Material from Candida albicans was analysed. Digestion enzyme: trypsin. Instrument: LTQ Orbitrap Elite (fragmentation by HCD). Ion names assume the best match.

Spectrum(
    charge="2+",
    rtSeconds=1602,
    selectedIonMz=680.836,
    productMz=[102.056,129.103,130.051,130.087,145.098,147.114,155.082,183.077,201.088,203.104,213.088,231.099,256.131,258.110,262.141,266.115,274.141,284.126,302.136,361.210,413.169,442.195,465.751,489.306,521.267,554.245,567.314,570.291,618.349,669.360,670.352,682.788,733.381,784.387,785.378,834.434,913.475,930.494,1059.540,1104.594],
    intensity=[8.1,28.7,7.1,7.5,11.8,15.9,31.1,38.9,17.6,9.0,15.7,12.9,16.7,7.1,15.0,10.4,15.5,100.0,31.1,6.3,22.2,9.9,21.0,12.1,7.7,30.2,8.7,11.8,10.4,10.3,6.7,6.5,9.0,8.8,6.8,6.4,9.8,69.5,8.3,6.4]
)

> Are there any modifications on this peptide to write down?
Yes, it is modified: acetylation on the N-terminus.

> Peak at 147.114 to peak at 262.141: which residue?
The gap comes to 115.027. The residue that fits is aspartate (D), residue mass 115.027.

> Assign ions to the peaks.
147.11 y1 +K
262.14 y2 +D
361.21 y3 +V
489.31 y4 +K
618.35 y5 +E
930.49 y8 +PTN
465.75 y8++
1059.54 y9 +E
130.05 b1 +(ac)-S
201.09 b2 +A
302.14 b3 +T
129.10 y1-H2O
130.09 y1-NH3
913.48 y8-NH3
521.27 y9-H2O++
183.08 b2-H2O
284.13 b3-H2O
413.17 b4-H2O
102.06 a1
274.14 a3
203.10 int TE-CO
213.09 int TE-H2O
231.10 int TE
442.20 int EPTN
570.29 int PTNEK
669.36 int PTNEKV

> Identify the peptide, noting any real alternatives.
(ac)-SATEPTNEKVDK
Conf.: firm, 99%
Next best: none